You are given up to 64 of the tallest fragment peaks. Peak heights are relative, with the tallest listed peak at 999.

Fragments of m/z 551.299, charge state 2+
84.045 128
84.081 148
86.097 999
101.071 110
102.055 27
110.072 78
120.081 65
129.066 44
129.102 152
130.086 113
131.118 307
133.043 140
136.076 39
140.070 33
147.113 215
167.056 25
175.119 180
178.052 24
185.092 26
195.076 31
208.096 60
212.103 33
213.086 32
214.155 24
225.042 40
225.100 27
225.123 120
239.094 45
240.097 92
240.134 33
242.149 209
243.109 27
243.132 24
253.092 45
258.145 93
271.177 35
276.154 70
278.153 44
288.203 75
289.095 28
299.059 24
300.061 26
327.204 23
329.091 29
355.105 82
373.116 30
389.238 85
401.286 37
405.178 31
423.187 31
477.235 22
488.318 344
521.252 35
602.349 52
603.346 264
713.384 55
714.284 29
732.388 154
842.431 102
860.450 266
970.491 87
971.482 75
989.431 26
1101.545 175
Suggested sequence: LQQEN[Deamidated]SILR
Match confidence: almost certain
Mods: deamidation on N5 | Chemical formula: C46H80N14O17 | Calculated mass: 1100.5826 Da
Assigned peaks:
* 175.119 = y1
* 288.203 = y2
* 401.286 = y3
* 488.318 = y4
* 603.346 = y5
* 732.388 = y6
* 860.450 = y7
* 242.149 = b2
* 271.177 = y2-NH3
* 842.431 = y7-H2O
* 970.491 = y8-H2O
* 971.482 = y8-NH3
* 225.123 = b2-NH3
* 214.155 = a2
* 84.045 = imm(E-H2O)
* 86.097 = imm(L/I)
* 101.071 = imm(Q)
* 102.055 = imm(E)

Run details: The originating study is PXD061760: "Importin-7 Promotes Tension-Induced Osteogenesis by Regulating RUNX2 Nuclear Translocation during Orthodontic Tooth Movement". Derived from Rattus norvegicus. Conditions of this sample: material: bone marrow mesenchymal stem cells (lysate); pull-down: IgG control; extract: immunoprecipitate. Cleaved with trypsin. The instrument used was Q Exactive. Peaks come from MaxQuant's processed lists, in which most multiply charged fragments are given as 1+.